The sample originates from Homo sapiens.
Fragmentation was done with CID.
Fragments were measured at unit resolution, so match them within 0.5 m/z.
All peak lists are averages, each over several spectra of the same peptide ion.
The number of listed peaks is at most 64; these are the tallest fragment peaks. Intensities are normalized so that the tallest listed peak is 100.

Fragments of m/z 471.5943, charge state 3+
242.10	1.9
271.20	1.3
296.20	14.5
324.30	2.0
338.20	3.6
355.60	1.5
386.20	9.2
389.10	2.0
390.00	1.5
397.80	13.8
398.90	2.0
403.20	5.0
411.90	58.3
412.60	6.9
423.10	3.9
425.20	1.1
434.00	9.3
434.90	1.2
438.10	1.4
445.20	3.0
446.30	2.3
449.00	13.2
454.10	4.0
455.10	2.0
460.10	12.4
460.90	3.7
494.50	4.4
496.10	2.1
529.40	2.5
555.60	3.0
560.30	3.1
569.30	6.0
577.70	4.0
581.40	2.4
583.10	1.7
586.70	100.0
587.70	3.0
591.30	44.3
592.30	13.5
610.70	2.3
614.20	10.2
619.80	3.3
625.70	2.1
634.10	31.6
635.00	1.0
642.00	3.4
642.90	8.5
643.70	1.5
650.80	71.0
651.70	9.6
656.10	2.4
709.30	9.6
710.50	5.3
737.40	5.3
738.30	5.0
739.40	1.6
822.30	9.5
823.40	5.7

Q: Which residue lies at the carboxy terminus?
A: Lysine, written K.

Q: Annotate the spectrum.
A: y5 = 591.30, y5++ = 296.20, y8++ = 529.40, y9++ = 586.70, y10++ = 650.80, y10+++ = 434.00, b6 = 822.30, b6++ = 411.90, b7++ = 460.10, b9++ = 569.30, b10++ = 634.10, y5 iso1 = 592.30, b6 iso1 = 823.40

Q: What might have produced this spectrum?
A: IKNRYFPAFEK (near certain)

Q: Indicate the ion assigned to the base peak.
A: The peak at m/z 586.70 belongs to y9++, i.e. the last 9 residues (NRYFPAFEK), charge 2+.

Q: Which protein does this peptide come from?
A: Glutathione S-transferase A1 (GSTA1, P08263), residues 128 to 138 (not unique: other genes encoding it, 1).

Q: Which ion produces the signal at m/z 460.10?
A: What appears at m/z 460.10 is b7++, namely the first 7 residues (IKNRYFP), charge 2+.